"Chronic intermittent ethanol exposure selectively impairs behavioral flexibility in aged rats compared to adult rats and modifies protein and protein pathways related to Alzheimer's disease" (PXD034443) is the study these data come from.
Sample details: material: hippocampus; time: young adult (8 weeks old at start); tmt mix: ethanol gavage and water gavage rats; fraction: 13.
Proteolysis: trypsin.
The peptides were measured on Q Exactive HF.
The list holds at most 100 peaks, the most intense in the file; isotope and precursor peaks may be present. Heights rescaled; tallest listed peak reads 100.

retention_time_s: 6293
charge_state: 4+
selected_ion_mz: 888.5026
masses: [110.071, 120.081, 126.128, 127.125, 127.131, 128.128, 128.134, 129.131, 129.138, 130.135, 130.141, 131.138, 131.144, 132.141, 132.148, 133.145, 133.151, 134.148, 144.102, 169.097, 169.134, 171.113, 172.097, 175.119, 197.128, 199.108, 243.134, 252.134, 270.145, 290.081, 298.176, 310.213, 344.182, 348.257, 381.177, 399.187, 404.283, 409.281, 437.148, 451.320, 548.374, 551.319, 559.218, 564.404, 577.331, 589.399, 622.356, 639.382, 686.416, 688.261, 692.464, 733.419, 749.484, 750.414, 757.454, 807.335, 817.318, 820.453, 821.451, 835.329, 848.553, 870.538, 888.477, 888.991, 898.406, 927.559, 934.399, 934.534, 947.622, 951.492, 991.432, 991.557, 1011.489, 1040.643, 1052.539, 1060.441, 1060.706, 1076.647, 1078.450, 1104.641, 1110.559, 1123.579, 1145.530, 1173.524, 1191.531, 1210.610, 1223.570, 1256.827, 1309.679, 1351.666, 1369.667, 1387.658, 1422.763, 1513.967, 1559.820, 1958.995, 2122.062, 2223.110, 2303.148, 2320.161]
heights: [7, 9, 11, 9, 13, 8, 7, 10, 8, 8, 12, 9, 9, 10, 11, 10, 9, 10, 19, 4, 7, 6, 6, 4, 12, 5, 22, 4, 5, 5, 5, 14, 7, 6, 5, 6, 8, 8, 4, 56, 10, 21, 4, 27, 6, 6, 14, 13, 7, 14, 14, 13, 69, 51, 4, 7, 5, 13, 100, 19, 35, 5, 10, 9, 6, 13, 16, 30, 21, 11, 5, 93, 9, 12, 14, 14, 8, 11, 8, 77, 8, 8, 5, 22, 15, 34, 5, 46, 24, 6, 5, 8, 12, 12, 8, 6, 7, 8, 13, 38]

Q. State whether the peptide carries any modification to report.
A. Yes, it carries a TMTpro tag on the N-terminus, oxidation on M2, carbamidomethylation on C13 and a TMTpro tag on K28.

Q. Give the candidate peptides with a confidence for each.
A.
#1 [TMTpro]-VM[Oxidation]AQALGIPATEC[Carbamidomethyl]EFVGSLPVIVVGQLK[TMTpro] [0.99]

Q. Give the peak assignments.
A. 120.081 F immonium | 126.128 reporter | 127.125 reporter | 127.131 reporter | 128.128 reporter | 128.134 reporter | 129.131 reporter | 129.138 reporter | 130.135 reporter | 130.141 reporter | 131.138 reporter | 131.144 reporter | 132.141 reporter | 132.148 reporter | 133.145 reporter | 133.151 reporter | 134.148 reporter | 169.097 internal PA | 169.134 internal PV-CO | 171.113 internal LG | 197.128 internal PV | 252.134 internal PAT-H2O | 270.145 internal PAT | 290.081 internal EC[Carbamidomethyl] | 298.176 internal SLP | 310.213 internal LPV | 399.187 internal PATE | 404.283 b1 | 409.281 internal PVIV | 437.148 internal C[Carbamidomethyl]EF | 451.320 y1 | 551.319 b2 | 559.218 internal PATEC[Carbamidomethyl] | 564.404 y2 | 622.356 b3 | 686.416 b4-CH4SO | 688.261 internal PATEC[Carbamidomethyl]E | 692.464 y3 | 749.484 y4 | 750.414 b4 | 757.454 b5-CH4SO | 821.451 b5 | 848.553 y5 | 870.538 b6-CH4SO | 927.559 b7-CH4SO | 934.534 b6 | 947.622 y6 | 991.557 b7 | 1040.643 b8-CH4SO | 1060.706 y7 | 1076.647 a8 | 1104.641 b8 | 1256.827 y9 | 1513.967 y12

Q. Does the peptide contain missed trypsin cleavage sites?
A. Count: 0.

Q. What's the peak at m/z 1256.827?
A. m/z 1256.827 = y9; the last 9 residues (PVIVVGQLK), charge 1+.

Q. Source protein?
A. 1-acylglycerol-3-phosphate O-acyltransferase 7 (Lysophosphatidic acid acyltransferase, eta) (Predicted) (Lpcat4, A6HP43), residues 292 to 319.

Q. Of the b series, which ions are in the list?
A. b1, b2, b3, b4, b5, b6, b7 and b8.